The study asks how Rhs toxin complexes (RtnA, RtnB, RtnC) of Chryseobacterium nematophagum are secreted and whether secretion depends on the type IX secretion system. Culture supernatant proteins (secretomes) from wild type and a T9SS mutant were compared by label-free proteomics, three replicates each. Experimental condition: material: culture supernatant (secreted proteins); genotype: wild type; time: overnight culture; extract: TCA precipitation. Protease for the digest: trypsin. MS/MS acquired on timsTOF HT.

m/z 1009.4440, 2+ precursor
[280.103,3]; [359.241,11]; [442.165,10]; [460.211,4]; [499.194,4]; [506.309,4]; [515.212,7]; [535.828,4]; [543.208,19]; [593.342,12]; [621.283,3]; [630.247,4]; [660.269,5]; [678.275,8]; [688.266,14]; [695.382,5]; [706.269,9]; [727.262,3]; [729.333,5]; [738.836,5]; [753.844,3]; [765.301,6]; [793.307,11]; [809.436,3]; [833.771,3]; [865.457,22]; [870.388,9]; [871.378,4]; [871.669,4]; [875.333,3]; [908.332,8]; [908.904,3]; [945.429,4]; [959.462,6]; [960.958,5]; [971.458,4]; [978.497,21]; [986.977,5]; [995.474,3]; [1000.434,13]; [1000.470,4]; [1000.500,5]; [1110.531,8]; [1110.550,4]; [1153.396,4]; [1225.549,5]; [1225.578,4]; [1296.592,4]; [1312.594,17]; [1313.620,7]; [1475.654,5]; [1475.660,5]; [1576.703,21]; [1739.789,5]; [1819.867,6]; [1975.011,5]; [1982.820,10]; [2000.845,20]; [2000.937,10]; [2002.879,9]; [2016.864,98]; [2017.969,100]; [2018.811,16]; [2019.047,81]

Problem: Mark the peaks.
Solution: 359.241 y3; 442.165 b3; 506.309 y4; 515.212 a4; 543.208 b4; 593.342 y5; 678.275 a5; 688.266 b5-H2O; 706.269 b5; 729.333 y13-H2O^2+; 793.307 b6; 865.457 y8; 870.388 y15^2+; 908.332 b7; 1000.434 precursor-H2O^2+; 1110.531 y10; 1153.396 b9; 1225.549 y11; 1312.594 y12; 1475.660 y13; 1576.703 y14; 1739.789 y15

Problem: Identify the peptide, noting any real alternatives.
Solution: YDYTYSDMNGNTSFIAR
Certainty: confident

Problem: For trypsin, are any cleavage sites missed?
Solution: Zero missed sites.